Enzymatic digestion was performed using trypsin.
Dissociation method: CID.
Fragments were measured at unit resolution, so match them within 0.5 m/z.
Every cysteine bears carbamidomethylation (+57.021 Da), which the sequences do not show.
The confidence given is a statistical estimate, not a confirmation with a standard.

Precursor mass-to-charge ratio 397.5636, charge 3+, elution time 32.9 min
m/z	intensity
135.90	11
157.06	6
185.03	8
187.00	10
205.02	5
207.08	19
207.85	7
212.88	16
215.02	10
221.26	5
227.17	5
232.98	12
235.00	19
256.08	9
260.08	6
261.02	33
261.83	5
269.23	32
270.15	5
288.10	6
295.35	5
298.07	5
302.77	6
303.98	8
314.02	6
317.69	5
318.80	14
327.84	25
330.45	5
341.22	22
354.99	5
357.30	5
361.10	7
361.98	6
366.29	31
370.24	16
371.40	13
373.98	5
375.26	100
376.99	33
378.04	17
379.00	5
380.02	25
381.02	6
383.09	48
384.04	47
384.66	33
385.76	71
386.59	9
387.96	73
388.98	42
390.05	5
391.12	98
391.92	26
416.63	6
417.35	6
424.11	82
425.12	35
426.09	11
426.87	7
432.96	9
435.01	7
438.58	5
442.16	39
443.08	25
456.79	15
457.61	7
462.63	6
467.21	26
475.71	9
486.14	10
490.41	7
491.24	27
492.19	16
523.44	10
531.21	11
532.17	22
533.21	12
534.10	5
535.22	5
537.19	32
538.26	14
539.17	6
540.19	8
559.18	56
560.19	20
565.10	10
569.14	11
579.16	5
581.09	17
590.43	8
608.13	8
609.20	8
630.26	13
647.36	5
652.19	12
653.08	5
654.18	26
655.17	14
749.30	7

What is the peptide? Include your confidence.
{"KVLTPDLYNK": "98%"}

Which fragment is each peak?
135.90 → Y immonium
261.02 → y2
269.23 → y4^2
327.84 → b6^2
341.22 → b3
375.26 → y6^2
384.66 → b7^2
424.11 → y3
442.16 → b4
456.79 → b8-H2O^2
532.17 → y9^2
537.19 → y4
538.26 → y4 iso1
652.19 → y5
653.08 → y5 iso1
654.18 → b6
655.17 → b6 iso1

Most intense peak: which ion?
Ion: y6^2. m/z: 375.26. Corresponds to the last 6 residues (PDLYNK), charge 2+.

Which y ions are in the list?
y2, y3, y4, y5, y6 and y9.

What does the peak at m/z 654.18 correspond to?
You are looking at b6 at m/z 654.18, which corresponds to the first 6 residues (KVLTPD), charge 1+.